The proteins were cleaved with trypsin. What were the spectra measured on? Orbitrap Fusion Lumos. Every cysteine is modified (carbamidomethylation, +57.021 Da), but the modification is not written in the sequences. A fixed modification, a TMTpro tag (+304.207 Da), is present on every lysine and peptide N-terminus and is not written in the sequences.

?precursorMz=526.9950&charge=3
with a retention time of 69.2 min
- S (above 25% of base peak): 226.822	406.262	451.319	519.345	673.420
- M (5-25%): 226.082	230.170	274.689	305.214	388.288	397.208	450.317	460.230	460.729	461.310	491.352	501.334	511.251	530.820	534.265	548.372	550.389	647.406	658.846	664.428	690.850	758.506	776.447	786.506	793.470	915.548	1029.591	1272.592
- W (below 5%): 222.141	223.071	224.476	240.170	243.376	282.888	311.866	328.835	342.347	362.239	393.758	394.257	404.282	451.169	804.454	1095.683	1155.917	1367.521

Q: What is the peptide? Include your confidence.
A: TIPGLENVK
Conf.: 0.99
Other possibilities: none found

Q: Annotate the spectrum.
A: {"y_1": 451.319, "y_2": 550.389, "y_3": 664.428, "y_4": 793.470, "y_7^2": 530.820, "b_1": 406.262, "b_2": 519.345, "b_4": 673.420, "b_5": 786.506, "b_6": 915.548, "b_7": 1029.591, "y_3-NH3": 647.406, "y_4-NH3": 776.447, "b_2-H2O": 501.334, "a_2": 491.352, "a_5": 758.506, "internal PGLE": 397.208, "internal PGLEN": 511.251, "cleaved tag": 305.214}